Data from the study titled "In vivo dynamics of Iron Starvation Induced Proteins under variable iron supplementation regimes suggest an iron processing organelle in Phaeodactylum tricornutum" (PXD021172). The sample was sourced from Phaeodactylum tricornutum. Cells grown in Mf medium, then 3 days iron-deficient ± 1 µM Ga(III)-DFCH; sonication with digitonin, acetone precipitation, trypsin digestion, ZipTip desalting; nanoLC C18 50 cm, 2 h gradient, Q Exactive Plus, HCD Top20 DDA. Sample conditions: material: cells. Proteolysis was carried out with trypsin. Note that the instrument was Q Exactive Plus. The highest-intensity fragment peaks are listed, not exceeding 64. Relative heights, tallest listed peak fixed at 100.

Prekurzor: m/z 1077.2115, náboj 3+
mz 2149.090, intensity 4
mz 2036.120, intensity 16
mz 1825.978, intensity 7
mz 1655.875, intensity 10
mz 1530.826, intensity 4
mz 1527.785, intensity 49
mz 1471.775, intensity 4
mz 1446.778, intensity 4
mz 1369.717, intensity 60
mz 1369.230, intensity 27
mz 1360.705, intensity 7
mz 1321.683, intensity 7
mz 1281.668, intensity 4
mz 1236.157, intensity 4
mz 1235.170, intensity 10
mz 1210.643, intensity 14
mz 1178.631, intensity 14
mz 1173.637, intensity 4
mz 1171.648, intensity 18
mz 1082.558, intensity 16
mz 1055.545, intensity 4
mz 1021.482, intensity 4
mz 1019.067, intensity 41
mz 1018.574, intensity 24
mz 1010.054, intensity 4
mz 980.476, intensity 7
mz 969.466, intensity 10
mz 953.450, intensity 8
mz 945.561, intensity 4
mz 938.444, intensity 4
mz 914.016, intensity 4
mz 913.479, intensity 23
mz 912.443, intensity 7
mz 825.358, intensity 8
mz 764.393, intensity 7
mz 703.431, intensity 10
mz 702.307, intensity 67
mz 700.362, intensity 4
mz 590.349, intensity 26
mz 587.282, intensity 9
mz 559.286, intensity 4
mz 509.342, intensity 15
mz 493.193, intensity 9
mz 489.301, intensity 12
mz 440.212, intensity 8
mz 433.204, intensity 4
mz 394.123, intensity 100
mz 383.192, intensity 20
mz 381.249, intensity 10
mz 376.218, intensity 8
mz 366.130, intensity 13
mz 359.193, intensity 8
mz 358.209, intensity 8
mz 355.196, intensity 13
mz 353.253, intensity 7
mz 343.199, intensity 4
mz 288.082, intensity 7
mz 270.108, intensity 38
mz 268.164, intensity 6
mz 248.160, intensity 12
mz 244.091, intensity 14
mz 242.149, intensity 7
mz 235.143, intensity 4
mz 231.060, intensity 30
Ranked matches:
#1 DDYVPGDLGFDPLGLKPSD(+57.02)PEELITLQTK, likely
Neutral mass: 3228.613 Da
Fragment annotation:
231.060 b2+
242.149 LQ internal
248.160 y2+
268.164 PLG internal
270.108 D(+57.02)P internal
343.199 TLQ internal
358.209 y3-H2O+
359.193 y3-NH3+
366.130 a3+
376.218 y3+
381.249 PLGL internal
383.192 PGDL internal
394.123 b3+
433.204 DLGF internal
440.212 PGDLG internal
489.301 y4+
493.193 b4+
509.342 PLGLK internal
587.282 PGDLGF internal
590.349 y5+
703.431 y6+
764.393 y13++
945.561 y8+
1010.054 y18-NH3++
1018.574 y18++
1019.067 y18++ iso1
1021.482 b19-NH3++
1171.648 y10+
1360.705 y25-NH3++
1369.230 y25++
1527.785 y13+
1655.875 y14+
1825.978 y16+
2036.120 y18+